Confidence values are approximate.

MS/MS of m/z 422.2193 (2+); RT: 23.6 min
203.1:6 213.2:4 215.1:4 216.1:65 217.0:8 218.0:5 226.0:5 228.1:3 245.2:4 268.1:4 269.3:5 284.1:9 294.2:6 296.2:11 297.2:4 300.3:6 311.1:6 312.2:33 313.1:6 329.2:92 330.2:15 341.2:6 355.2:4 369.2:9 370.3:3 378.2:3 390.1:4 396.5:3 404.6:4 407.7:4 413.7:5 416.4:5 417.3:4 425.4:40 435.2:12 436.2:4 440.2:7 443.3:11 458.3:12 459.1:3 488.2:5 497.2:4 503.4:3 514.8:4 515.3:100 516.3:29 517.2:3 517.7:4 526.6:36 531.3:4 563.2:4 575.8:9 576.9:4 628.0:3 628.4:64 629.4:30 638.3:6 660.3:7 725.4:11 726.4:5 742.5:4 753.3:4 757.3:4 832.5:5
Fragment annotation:
* 458.3 = y4
* 515.3 = y5
* 628.4 = y6
* 742.5 = y7
* 216.1 = b2
* 440.2 = y4-H2O
* 725.4 = y7-NH3
* 369.2 = b4-NH3
* 312.2 = b3-NH3 or y3-NH3
* 329.2 = y3 or b3
* 459.1 = y4 isotope
* 516.3 = y5 isotope
* 629.4 = y6 isotope
* 726.4 = y7-NH3 isotope
Best hit: TNLGEPGR - 0.99
PTMs: none
Precursor error: -0.7 ppm
Matched intensity: 58%
Cleavages seen: 4 of 7
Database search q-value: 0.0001

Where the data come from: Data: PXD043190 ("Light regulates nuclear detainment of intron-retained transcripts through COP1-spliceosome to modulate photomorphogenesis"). Species sampled: Arabidopsis thaliana. Sample details: genotype: DCS5 overexpression (YFP tag); treatment: immunoprecipitation bait DCS5 (YFP tag). Enzymatic digestion was performed using trypsin. Instrument: Orbitrap Fusion, HCD. Fragment m/z values are accurate only to about 0.5.